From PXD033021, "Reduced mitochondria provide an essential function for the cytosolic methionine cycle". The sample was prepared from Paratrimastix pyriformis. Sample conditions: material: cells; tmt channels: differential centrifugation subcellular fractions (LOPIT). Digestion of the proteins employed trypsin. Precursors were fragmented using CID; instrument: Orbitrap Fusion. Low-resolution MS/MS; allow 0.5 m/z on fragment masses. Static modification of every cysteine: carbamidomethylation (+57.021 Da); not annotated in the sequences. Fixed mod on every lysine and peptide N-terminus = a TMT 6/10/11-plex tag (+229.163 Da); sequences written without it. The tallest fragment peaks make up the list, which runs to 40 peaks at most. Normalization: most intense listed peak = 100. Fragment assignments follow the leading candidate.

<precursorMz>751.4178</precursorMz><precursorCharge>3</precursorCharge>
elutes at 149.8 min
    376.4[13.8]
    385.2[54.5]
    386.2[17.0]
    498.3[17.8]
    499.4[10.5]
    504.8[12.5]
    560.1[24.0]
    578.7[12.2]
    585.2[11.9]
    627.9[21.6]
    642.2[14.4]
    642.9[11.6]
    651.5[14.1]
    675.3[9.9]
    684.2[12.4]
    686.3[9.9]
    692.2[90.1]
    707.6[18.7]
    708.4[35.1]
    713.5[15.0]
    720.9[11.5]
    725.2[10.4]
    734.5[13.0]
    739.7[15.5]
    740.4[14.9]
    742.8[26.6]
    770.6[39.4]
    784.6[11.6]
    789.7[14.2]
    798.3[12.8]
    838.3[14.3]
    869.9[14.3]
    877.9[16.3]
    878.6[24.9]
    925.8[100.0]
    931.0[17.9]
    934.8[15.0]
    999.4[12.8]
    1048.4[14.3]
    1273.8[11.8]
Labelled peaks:
b14-H2O++	925.8
y3	385.2
b11++	770.6
b9++	627.9
y4	498.3
y3 isotope	386.2
b13++	877.9
b14++	934.8
y6	713.5
b5	740.4
b4-H2O	651.5
y5	585.2
b10++	720.9
Sequences that fit:
1. QPITAQEWAWVQSIPLR: strong
Molecular formula: C102[13C]4H163N26[15N]O27 | Error: -0.0 ppm | Share of listed intensity explained: 42% | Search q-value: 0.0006 | Source protein: Heterotrimeric G-protein (PAPYR_466, A0ABQ8UWC7) | Residues: 768-784